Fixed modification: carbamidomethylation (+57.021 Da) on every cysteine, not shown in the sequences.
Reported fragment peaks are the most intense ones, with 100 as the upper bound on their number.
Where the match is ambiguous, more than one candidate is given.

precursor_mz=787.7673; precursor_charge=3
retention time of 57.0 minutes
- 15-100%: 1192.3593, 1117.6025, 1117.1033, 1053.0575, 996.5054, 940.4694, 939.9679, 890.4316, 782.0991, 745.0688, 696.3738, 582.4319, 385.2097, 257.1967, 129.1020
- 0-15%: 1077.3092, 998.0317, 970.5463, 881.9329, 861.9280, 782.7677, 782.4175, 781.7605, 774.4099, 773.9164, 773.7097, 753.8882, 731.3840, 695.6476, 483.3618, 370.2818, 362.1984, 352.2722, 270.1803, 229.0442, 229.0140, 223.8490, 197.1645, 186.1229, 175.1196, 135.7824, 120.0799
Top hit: KKLLVGSEDYGRDLTGVQNLR
Estimated confidence: confident, 99%
Could also be: none
Modifications: none
Calculated mass: 2360.2812 Da
Mass error: -0.5 ppm
Organism: Homo sapiens
Observed mass: 2360.280 Da
Residues the ladder does not order: S7-E8, Y10-D13, L14-L20
Peaks accounted for: 129.10 is b2++, 175.12 is y1, 257.20 is b2, 270.18 is int(LVG), 352.27 is b3-H2O, 370.28 is b3, 483.36 is b4, 582.43 is b5, 696.37 is y12++, 731.38 is b13++, 745.07 is y20+++, 753.89 is y13++, 781.76 is precursor-H2O+++, 782.10 is precursor-NH3+++, 861.93 is y15++, 881.93 is y16-NH3++, 890.43 is y16++, 939.97 is y17++, 940.47 is y17++ isotope, 970.55 is b9, 996.51 is y18++, 1053.06 is y19++, 1117.10 is y20++, 1117.60 is y20++ isotope

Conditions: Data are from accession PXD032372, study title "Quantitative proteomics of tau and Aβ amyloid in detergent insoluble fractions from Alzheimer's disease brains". The sample under study is from Homo sapiens. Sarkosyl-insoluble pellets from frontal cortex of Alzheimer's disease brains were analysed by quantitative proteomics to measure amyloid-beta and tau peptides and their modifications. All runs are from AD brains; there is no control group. Experimental condition: material: frontal cortex; clinical group: Alzheimer's disease. The sample was digested using Lys-N. Instrument = Orbitrap Eclipse; fragmentation = HCD.